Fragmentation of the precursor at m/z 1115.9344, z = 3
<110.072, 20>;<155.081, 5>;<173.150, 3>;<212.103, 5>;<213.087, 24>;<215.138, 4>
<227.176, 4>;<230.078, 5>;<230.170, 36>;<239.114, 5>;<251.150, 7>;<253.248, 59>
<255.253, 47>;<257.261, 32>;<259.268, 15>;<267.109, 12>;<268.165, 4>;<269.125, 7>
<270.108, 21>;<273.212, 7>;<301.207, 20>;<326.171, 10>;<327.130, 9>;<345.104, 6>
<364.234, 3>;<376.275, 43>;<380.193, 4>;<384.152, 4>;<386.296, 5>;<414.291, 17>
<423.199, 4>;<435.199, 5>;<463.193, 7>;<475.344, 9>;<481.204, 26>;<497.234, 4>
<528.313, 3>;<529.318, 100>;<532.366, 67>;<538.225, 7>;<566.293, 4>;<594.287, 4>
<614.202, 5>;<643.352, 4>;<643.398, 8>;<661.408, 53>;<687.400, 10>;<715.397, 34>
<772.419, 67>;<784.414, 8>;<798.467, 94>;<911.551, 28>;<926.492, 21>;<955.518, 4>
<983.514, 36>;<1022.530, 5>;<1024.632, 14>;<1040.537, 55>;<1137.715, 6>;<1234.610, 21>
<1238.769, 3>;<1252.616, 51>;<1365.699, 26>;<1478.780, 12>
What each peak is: 376.28 y1+; 475.34 y2+; 532.37 y3+; 661.41 y4+; 798.47 y5+; 911.55 y6+; 1024.63 y7+; 1137.72 y8+; 1238.77 y9+; 301.21 b1+; 414.29 b2+; 529.32 b3+; 715.40 b4+; 772.42 b5+; 926.49 b7+; 983.51 b8+; 1040.54 b9+; 1252.62 b11+; 1365.70 b12+; 1478.78 b13+; 643.40 y4-H2O+; 1022.53 b9-H2O+; 1234.61 b11-H2O+; 273.21 a1+; 386.30 a2+; 687.40 a4+; 955.52 a8+; 155.08 internal GP; 212.10 internal GPG; 213.09 internal PD; 215.14 internal TL; 227.18 internal LI; 230.08 internal DGG; 239.11 internal HE-CO; 251.15 internal IH; 267.11 internal HE; 269.13 internal GPGG; 270.11 internal GPD; 326.17 internal PDL; 327.13 internal GGPD; 345.10 internal DDGG; 364.23 internal LIH; 380.19 internal IHE; 423.20 internal HEGV; 481.20 internal PGGGPD; 110.07 immonium H; 230.17 cleaved tag
Best candidate: [TMT6plex]-ALDWGPGGGPDLIVDDGGDATLLIHEGVK[TMT6plex]
Match probability: 99%
Elemental formula: C144[13C]8H239N35[15N]2O47
Monoisotopic mass: 3344.7658 Da
Precursor error: +4.6 ppm
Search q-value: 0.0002
Protein's organism: Pisum sativum
Residues the ladder does not order: P6-G7, P10-D11, V14-A20

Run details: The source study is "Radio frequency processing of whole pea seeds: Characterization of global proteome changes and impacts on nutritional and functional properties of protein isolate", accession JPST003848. The sample originates from Lathyrus oleraceus subsp. oleraceus. Experimental condition: material: seed protein isolate. Proteolysis was carried out with trypsin. The mass spectrometer used for acquisition was Q Exactive.